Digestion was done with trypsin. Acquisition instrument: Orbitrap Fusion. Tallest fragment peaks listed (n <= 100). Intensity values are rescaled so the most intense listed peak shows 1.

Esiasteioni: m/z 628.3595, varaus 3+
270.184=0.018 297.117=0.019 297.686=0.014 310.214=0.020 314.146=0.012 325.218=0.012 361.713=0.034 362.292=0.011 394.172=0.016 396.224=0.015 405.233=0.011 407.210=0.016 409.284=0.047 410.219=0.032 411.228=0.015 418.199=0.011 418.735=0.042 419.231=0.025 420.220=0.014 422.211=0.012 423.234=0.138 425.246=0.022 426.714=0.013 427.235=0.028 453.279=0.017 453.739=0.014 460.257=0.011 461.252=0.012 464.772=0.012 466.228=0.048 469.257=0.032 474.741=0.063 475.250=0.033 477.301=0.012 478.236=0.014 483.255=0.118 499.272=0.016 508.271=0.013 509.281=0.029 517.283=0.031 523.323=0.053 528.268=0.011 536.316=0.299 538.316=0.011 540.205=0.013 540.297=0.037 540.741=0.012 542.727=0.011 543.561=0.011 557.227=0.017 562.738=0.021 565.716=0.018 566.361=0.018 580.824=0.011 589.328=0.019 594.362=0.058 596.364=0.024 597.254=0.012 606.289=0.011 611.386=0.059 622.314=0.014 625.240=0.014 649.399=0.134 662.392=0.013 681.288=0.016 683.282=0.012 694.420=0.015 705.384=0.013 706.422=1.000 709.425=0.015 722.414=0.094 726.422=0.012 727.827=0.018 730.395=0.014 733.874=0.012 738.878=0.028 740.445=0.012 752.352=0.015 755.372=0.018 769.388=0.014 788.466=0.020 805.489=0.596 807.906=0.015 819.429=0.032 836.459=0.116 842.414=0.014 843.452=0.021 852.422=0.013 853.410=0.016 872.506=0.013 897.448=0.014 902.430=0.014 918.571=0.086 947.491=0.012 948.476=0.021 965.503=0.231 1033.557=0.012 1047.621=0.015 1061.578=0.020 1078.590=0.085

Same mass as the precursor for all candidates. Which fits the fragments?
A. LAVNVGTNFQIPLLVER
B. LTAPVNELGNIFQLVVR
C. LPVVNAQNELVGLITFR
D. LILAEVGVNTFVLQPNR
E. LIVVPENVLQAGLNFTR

The answer is C.

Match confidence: near certain
Ions assigned:
| m/z | ion |
|---|---|
| 310.214 | b3 |
| 314.146 | int(NAQ) |
| 409.284 | b4 |
| 423.234 | y3 |
| 523.323 | b5 |
| 536.316 | y4 |
| 566.361 | a6 |
| 594.362 | b6 |
| 649.399 | y5 |
| 694.420 | a7 |
| 705.384 | b7-NH3 |
| 706.422 | y6 |
| 722.414 | b7 |
| 788.466 | y7-NH3 |
| 805.489 | y7 |
| 819.429 | b8-NH3 |
| 836.459 | b8 |
| 918.571 | y8 |
| 947.491 | b9-H2O |
| 948.476 | b9-NH3 |
| 965.503 | b9 |
| 1047.621 | y9 |
| 1061.578 | b10-NH3 |
| 1078.590 | b10 |